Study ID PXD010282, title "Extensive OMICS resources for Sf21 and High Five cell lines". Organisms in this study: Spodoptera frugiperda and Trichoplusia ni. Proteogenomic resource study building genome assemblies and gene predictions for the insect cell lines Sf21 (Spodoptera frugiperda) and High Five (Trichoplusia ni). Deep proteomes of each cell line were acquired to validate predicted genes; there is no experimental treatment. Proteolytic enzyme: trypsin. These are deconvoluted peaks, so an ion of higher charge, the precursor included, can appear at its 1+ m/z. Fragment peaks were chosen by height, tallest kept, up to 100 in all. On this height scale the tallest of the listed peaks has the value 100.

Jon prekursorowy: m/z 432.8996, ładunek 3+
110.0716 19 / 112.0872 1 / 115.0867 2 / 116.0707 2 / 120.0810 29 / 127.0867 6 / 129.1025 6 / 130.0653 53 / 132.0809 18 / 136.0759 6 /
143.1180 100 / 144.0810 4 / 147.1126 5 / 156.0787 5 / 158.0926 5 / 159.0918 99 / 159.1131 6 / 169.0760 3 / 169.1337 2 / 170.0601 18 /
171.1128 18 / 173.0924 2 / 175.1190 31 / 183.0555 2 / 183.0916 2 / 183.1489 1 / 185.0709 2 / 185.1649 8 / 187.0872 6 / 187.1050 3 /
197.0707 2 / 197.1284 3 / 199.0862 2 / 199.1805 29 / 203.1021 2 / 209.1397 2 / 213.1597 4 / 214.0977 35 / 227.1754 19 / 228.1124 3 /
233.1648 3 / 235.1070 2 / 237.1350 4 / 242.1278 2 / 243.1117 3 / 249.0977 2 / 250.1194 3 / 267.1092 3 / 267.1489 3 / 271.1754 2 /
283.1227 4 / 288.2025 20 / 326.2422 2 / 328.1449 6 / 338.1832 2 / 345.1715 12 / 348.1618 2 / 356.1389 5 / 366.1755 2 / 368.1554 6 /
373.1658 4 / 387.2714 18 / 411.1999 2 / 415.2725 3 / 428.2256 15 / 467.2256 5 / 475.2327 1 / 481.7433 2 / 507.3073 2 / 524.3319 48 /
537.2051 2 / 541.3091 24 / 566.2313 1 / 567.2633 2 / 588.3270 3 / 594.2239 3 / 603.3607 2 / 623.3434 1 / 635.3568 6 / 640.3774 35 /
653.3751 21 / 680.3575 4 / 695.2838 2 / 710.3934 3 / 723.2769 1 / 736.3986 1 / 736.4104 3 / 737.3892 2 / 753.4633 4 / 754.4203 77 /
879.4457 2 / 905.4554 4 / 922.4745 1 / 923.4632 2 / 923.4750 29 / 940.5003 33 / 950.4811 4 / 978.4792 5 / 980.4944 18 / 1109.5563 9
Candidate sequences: {"AVWWTEHVLR": "very strong, 99%"}
Modified residues: none
Molecular formula: C62H89N17O14
Monoisotopic mass: 1295.6775 Da
Mass error: -0.4 ppm
Share of listed intensity explained: 56%
Bonds covered: 8 of 9
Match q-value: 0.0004
Fragment annotation:
  110.0716 Imm-H
  112.0872 Imm-R-NH3
  143.1180 a2
  158.0926 y1-NH3
  159.0918 Imm-W
  171.1128 b2
  175.1190 y1
  185.1649 VL-CO internal
  209.1397 HV-CO internal
  213.1597 VL internal
  237.1350 HV internal
  249.0977 EH-H2O internal
  267.1092 EH internal
  271.1754 y2-NH3
  288.2025 y2
  345.1715 WW-CO internal
  366.1755 EHV internal
  368.1554 TEH internal
  373.1658 WW internal
  387.2714 y3
  467.2256 TEHV internal
  507.3073 y4-NH3
  524.3319 y4
  635.3568 y5-H2O
  653.3751 y5
  736.4104 y6-H2O
  737.3892 y6-NH3
  754.4203 y6
  923.4750 y7-NH3
  940.5003 y7
  1109.5563 y8-NH3